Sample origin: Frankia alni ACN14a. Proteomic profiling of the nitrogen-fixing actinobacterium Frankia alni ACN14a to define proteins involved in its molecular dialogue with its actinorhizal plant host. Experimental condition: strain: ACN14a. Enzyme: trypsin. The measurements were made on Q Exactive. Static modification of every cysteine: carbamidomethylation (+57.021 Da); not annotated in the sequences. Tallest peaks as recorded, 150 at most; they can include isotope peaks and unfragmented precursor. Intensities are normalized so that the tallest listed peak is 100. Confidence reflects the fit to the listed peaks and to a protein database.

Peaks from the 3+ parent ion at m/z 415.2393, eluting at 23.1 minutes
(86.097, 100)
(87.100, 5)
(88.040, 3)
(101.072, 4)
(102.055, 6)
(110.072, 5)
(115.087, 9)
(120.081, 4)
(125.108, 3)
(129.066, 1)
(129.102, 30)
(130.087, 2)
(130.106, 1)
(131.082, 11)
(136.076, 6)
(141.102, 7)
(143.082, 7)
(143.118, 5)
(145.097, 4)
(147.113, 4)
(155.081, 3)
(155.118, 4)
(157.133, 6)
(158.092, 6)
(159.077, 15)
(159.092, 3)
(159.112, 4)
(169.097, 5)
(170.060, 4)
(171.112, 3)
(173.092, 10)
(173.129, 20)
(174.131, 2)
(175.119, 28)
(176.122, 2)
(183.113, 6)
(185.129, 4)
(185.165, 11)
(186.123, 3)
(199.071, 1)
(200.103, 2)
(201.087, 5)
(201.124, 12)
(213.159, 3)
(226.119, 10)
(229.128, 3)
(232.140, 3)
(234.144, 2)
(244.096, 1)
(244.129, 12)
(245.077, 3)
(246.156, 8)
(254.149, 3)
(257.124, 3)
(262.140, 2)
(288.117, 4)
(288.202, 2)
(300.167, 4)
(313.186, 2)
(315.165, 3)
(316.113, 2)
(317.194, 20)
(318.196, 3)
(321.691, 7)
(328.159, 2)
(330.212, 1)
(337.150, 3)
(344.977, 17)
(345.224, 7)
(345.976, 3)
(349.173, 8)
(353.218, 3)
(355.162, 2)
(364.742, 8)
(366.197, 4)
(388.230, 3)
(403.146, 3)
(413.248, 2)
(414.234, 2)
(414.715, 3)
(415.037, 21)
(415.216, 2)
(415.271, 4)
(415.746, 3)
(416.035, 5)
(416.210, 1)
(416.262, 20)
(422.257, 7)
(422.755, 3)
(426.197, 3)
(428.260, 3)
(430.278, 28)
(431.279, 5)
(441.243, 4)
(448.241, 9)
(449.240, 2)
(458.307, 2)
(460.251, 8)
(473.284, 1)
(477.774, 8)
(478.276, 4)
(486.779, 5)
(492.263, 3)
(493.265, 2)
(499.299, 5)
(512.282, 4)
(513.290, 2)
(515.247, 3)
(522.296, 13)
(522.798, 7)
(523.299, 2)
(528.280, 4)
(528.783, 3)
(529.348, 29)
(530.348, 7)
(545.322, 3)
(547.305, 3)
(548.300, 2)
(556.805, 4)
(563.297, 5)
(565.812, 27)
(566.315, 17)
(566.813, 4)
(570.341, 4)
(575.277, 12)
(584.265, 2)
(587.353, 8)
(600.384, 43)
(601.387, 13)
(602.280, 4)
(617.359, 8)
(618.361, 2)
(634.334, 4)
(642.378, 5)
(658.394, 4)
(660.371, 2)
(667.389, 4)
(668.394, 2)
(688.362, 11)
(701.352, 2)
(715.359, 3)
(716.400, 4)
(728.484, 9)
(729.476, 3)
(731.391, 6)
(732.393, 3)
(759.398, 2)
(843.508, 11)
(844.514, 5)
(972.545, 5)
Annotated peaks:
175.119: y(1)+
246.156: y(2)+
317.194: y(3)+
430.278: y(4)+
529.348: y(5)+
600.384: y(6)+
728.484: y(7)+
364.742: y(7)++
843.508: y(8)+
422.257: y(8)++
972.545: y(9)+
486.779: y(9)++
522.296: y(10)++
565.812: y(11)++
201.124: b(2)+
715.359: b(7)+
158.092: y(1)-NH3+
229.128: y(2)-NH3+
300.167: y(3)-NH3+
413.248: y(4)-NH3+
477.774: y(9)-H2O++
556.805: y(11)-H2O++
183.113: b(2)-H2O+
254.149: b(3)-H2O+
173.129: a(2)+
131.082: int SA-CO
143.118: int AV-CO
157.133: int IA-CO
159.077: int SA
171.112: int AV
173.092: int AE-CO
185.129: int IA
185.165: int VI-CO
201.087: int AE
213.159: int VI
244.129: int DK
245.077: int ED
288.117: int SAE
315.165: int DKA
316.113: int AED
403.146: int SAED
414.234: int DKAV
86.097: imm(L/I)
88.040: imm(D)
102.055: imm(E)
87.100: imm(L/I) iso1
174.131: a(2)+ iso1
176.122: y(1)+ iso1
318.196: y(3)+ iso1
422.755: y(8)++ iso1
431.279: y(4)+ iso1
478.276: y(9)-H2O++ iso1
522.798: y(10)++ iso1
523.299: y(10)++ iso2
530.348: y(5)+ iso1
566.315: y(11)++ iso1
566.813: y(11)++ iso2
601.387: y(6)+ iso1
844.514: y(8)+ iso1
Best hit: LSAEDKAVIAAR - 99%
Modified residues: none; Calculated monoisotopic mass: 1242.6932 Da; Mass error: +2.3 ppm; Matched intensity: 58%; Bond coverage: 11 of 11; Protein: Nucleotidyltransferase (FRAAL6649, Q0RBB4); Location: 86-97; Organism: Frankia alni; Measured neutral mass: 1242.696 Da; Stretches of unproven order: none
Apparently also in the isolation window: AALDDAVR/2 at m/z 415.72, with b(2)+ 143.082, y(3)+ 345.224, y(4)+ 460.251, y(5)+ 575.277, y(6)+ 688.362, y(7)+ 759.398